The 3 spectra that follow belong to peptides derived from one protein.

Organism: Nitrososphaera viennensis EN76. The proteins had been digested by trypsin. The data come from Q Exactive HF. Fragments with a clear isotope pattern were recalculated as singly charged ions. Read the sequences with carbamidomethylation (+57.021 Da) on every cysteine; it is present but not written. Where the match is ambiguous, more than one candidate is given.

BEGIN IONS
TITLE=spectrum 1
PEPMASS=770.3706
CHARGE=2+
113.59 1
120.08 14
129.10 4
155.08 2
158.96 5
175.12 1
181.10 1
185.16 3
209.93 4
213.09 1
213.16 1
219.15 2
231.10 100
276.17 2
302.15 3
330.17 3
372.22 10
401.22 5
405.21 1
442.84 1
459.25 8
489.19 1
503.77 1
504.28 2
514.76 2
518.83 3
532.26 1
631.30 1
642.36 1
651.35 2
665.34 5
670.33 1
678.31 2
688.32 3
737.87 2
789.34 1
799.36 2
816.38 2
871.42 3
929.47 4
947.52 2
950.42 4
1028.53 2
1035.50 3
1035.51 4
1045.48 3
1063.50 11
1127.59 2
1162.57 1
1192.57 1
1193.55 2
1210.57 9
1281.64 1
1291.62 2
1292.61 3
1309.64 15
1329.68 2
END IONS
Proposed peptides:
1. FKETGDNTGIFVPD (0.99)
Peak identities: 120.08 [Imm-F] | 213.09 [y2-H2O] | 231.10 [y2] | 276.17 [b2] | 330.17 [y3] | 405.21 [b3] | 532.26 [b10++] | 678.31 [b6] | 688.32 [y13-NH3++] | 950.42 [b9] | 1035.51 [a10] | 1063.50 [b10] | 1192.57 [b11-H2O] | 1193.55 [b11-NH3] | 1210.57 [b11] | 1281.64 [a12] | 1291.62 [b12-H2O] | 1292.61 [b12-NH3] | 1309.64 [b12]

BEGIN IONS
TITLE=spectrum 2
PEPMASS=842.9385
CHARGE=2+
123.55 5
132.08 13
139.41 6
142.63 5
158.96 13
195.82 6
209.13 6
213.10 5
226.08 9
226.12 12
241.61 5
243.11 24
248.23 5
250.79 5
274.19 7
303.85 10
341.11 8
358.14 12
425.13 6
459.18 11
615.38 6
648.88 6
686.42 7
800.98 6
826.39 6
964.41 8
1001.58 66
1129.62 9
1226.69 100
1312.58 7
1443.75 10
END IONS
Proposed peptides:
1. NQDTPQPFAAIVEVR (0.99)
Peak identities: 226.08 [b2-NH3] | 226.12 [int. PQ] | 243.11 [b2] | 274.19 [y2] | 341.11 [b3-NH3] | 358.14 [b3] | 459.18 [b4] | 615.38 [y5] | 686.42 [y6] | 1001.58 [y9] | 1226.69 [y11]

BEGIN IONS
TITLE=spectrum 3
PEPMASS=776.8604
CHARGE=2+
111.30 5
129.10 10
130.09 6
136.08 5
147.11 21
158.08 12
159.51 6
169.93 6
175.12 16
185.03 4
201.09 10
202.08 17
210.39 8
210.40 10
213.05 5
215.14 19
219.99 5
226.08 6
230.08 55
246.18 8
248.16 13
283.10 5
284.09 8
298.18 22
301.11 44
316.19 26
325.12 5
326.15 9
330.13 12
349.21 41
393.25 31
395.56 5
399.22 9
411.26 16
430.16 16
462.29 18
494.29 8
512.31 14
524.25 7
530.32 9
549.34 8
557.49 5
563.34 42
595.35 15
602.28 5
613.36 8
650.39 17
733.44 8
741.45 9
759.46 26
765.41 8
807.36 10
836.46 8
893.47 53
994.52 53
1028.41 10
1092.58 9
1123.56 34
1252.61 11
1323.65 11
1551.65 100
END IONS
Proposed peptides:
1. NDAEETGADTGVFVK (0.99)
Peak identities: 129.10 [y1-H2O] | 130.09 [y1-NH3] | 147.11 [y1] | 201.09 [int. AE] | 202.08 [a2] | 213.05 [b2-NH3] | 230.08 [b2] | 246.18 [y2] | 283.10 [b3-H2O] | 284.09 [b3-NH3] | 301.11 [b3] | 330.13 [int. AEE] | 393.25 [y3] | 430.16 [b4] | 549.34 [y5] | 650.39 [y6] | 765.41 [y7] | 836.46 [y8] | 893.47 [y9] | 994.52 [y10] | 1123.56 [y11] | 1252.61 [y12] | 1323.65 [y13]

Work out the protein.
Uncharacterized protein (NVIE_016740, A0A060HS03).

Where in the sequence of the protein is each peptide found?
FKETGDNTGIFVPD (385-398), NDAEETGADTGVFVK (769-783), NQDTPQPFAAIVEVR (1125-1139).

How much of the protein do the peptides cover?
In residues: 44 of 1202, or 4%.